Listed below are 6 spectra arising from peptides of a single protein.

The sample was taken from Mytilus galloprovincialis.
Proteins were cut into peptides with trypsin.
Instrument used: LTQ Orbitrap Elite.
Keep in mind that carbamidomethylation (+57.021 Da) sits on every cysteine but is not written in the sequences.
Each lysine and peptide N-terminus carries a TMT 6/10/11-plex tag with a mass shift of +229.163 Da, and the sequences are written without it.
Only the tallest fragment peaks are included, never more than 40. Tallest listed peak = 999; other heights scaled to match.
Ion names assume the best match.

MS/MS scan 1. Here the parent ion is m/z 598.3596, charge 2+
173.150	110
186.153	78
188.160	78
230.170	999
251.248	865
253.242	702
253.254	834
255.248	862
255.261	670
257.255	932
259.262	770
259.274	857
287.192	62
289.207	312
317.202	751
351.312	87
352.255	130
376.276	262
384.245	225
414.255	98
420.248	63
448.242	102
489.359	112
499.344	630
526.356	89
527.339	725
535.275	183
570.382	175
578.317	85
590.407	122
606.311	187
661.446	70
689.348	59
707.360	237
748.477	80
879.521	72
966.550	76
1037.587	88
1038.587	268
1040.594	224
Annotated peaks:
230.170	intact tag
317.202	b1
289.207	a1
376.276	y1
707.360	b5
606.311	b4
535.275	b3
590.407	y3
489.359	y2
448.242	b2
578.317	a4
748.477	y5
879.521	y6
661.446	y4
420.248	a2
689.348	b5-H2O
Best hit: SMSATIK [0.99]

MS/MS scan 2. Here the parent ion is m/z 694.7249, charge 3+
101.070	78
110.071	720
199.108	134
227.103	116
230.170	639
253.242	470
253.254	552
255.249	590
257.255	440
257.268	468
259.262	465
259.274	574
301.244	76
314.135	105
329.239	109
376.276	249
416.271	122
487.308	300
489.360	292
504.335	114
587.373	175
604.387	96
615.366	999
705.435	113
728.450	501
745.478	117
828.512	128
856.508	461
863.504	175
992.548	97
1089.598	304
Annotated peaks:
615.366	b4
110.071	imm H
230.170	intact tag
728.450	b5
856.508	b6
1089.598	y8
487.308	b3
489.360	y2
376.276	y1
587.373	a4
863.504	y6
199.108	int PE-CO
828.512	a6
416.271	b2
227.103	int PE
705.435	y4
329.239	b1
314.135	int PES
992.548	y7
604.387	y3
101.070	imm Q
301.244	a1
Best hit: VSAQLQHPESATDLK [0.99]

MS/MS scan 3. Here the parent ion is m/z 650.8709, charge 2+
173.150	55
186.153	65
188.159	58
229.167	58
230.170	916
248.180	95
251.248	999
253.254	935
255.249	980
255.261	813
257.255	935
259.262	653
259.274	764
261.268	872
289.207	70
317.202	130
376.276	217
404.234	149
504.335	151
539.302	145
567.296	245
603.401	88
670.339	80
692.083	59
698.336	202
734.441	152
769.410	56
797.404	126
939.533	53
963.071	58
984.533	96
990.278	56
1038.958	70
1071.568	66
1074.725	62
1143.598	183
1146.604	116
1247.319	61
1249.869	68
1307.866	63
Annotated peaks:
230.170	intact tag
567.296	b3
376.276	y1
698.336	b4
734.441	y4
504.335	y2
404.234	b2
539.302	a3
317.202	b1
797.404	b5
984.533	y6
603.401	y3
670.339	a4
289.207	a1
769.410	a5
Best hit: SSYMVQK [0.99]

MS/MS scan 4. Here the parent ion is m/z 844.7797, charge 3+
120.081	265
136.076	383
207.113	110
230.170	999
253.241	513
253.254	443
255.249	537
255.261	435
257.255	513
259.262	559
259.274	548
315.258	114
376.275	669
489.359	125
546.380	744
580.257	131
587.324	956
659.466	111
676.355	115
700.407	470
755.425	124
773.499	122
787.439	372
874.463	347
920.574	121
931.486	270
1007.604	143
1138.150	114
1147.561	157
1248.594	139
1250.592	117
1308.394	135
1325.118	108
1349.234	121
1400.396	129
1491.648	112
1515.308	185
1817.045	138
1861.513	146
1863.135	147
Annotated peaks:
230.170	intact tag
587.324	b3
546.380	y3
376.275	y1
700.407	b4
136.076	imm Y
787.439	b5
874.463	b6
931.486	b7
120.081	imm F
1147.561	b9
1007.604	y7
489.359	y2
773.499	y5
920.574	y6
315.258	a1
659.466	y4
Best hit: LEDLSSGTDTNYSFNLGIK [0.99]

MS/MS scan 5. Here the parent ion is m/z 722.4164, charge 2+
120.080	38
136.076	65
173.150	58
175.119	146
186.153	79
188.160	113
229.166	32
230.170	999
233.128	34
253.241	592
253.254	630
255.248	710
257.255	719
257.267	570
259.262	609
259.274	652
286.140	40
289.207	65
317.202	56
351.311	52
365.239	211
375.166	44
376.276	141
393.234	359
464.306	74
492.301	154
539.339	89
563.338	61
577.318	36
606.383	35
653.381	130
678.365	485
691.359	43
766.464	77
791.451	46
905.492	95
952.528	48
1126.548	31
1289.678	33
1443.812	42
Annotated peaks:
230.170	intact tag
678.365	b4
393.234	b1
365.239	a1
492.301	b2
376.276	y1
653.381	y3
905.492	b6
539.339	y2
766.464	y4
464.306	a2
136.076	imm Y
563.338	b3
952.528	y6
791.451	b5
286.140	int VAD
Best hit: YVADINYK [0.99]

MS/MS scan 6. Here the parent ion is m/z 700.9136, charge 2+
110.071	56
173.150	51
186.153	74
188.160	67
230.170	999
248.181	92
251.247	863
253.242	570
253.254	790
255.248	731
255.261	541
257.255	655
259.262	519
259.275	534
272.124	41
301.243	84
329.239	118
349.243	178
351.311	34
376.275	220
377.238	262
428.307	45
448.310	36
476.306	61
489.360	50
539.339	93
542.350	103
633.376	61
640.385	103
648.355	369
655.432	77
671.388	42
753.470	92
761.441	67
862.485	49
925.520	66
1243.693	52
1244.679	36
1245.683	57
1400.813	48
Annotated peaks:
230.170	intact tag
648.355	b4
377.238	b1
376.275	y1
349.243	a1
640.385	y3
539.339	y2
753.470	y4
761.441	b5
925.520	y6
476.306	b2
862.485	b6
1400.813	precursor
448.310	a2
Best hit: FVGDLTYK [0.99]

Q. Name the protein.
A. Vitellogenin domain-containing protein (MGAL_10B060088, A0A8B6F476).